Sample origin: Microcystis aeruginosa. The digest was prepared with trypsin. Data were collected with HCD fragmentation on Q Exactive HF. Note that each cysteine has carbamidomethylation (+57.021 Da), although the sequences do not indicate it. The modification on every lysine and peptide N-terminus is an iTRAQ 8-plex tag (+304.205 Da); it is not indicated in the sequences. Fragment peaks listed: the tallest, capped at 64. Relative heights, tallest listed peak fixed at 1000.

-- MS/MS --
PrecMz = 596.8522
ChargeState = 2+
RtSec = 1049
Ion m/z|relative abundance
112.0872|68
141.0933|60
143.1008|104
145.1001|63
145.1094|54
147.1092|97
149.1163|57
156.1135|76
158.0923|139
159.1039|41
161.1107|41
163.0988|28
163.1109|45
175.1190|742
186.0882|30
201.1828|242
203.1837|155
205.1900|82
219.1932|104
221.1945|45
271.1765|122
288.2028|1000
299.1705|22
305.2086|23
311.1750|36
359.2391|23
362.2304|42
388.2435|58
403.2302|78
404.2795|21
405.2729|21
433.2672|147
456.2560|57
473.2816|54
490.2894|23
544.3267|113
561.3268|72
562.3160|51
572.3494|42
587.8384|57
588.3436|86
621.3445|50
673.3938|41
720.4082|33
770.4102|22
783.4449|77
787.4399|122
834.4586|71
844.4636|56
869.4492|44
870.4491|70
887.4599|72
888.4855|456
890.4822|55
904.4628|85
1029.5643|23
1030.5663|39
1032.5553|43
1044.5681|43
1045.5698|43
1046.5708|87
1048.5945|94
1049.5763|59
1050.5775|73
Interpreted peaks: 112.0872 [immonium R-NH3], 158.0923 [y1-NH3], 175.1190 [y1], 186.0882 [internal NA], 271.1765 [y2-NH3], 288.2028 [y2], 299.1705 [internal NAL], 359.2391 [y3], 456.2560 [y4-NH3], 473.2816 [y4], 572.3494 [y5], 587.8384 [precursor-H2O++], 588.3436 [precursor-NH3++], 621.3445 [b3], 673.3938 [y6], 720.4082 [b4], 770.4102 [y7-NH3], 787.4399 [y7], 834.4586 [b5]
Ranked matches: {"TNTVNALR": "confident"}
PTMs: only the fixed ones
Molecular formula: C43[13C]7H89N16[15N]O16
Calculated monoisotopic mass: 1191.6878 Da
Error: +1.7 ppm
Bond coverage: 7 of 7
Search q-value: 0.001
Protein match: Alpha-1,4 glucan phosphorylase (MAE_20180, B0JXL3)
Residues: 245-252
Organism: Microcystis aeruginosa
Precursor neutral mass: 1191.690 Da
Order not shown by the fragments: none